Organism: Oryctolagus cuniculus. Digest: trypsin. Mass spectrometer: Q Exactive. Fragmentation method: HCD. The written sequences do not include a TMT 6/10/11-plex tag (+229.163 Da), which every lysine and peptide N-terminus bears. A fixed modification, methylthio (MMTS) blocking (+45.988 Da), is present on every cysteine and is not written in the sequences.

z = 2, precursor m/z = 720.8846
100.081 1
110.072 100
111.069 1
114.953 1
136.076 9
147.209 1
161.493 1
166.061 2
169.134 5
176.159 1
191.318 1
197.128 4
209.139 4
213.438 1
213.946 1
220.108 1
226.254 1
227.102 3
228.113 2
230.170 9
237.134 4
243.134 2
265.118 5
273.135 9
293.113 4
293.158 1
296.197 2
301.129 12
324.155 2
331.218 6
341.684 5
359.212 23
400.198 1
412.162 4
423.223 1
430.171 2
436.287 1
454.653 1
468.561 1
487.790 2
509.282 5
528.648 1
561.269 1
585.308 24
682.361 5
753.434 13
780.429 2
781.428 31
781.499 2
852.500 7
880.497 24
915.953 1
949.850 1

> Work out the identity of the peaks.
- 110.07: imm H
- 781.43: b5
- 880.50: b6
- 585.31: b3
- 359.21: b1
- 753.43: a5
- 301.13: int. HY
- 136.08: imm Y
- 230.17: intact tag
- 273.14: int. HY-CO
- 852.50: a6
- 331.22: a1
- 265.12: int. YE-CO
- 169.13: int. PV-CO
- 682.36: b4
- 509.28: b7^2
- 293.11: int. YE
- 237.13: int. VH
- 412.16: int. HYE-H2O
- 209.14: int. VH-CO
- 197.13: int. PV
- 227.10: int. PE
- 296.20: int. PVV
- 243.13: y2-H2O
- 324.16: int. PEP
- 430.17: int. HYE
- 561.27: y4
- 400.20: int. VHY
- 423.22: int. PEPV

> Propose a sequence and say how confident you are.
EPEPVVHYEI
Confidence in the match: high, 98%

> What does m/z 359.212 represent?
The peak at m/z 359.212 belongs to b1, i.e. the first residue (E), charge 1+.